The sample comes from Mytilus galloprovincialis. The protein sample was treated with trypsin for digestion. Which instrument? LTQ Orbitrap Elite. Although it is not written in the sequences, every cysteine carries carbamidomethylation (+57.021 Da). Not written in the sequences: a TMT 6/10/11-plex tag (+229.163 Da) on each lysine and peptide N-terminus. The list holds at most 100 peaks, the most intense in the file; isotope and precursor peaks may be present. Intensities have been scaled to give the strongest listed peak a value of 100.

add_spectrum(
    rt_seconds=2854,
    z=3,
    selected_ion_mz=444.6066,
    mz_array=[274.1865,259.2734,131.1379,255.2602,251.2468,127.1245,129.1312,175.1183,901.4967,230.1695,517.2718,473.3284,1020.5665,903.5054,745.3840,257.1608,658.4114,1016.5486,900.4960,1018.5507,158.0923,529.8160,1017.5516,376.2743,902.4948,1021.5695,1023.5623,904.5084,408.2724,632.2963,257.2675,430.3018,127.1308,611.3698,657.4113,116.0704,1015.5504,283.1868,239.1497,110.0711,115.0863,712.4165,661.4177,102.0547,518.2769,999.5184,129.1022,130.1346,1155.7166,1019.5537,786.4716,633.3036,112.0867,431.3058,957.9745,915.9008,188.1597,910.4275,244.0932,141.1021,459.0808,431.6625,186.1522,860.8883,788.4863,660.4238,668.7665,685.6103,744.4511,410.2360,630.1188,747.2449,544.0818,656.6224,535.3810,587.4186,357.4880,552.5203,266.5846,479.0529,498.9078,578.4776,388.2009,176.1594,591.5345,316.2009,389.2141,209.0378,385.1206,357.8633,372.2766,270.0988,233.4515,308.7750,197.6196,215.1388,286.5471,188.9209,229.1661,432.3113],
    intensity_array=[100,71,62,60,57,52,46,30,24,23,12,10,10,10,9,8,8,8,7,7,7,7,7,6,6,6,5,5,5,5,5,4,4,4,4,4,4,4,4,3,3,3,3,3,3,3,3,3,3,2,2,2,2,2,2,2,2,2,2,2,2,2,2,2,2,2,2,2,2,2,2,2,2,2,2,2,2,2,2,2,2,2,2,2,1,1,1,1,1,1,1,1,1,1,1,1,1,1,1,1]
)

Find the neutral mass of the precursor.
1330.798 Da, i.e. (m/z − 1.00728) × 3.

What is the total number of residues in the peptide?
Its length is 7 residues.

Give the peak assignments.
175.12 y1, 274.19 y2, 389.21 y3, 517.27 y4, 632.30 y5, 745.38 y6, 408.27 b3++, 529.82 b5++, 158.09 y1-NH3, 257.16 y2-NH3, 112.09 imm(R-NH3), 230.17 tag ion, 127.12 reporter, 127.13 reporter, 129.13 reporter, 130.13 reporter, 131.14 reporter, 518.28 y4 iso1, 633.30 y5 iso1

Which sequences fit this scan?
KIDQDVR
Chance of being right: 99%

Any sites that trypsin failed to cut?
1, namely after K1.

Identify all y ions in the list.
y1, y2, y3, y4, y5 and y6.

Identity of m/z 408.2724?
The peak at m/z 408.2724 is b3++: the first 3 residues (KID), charge 2+.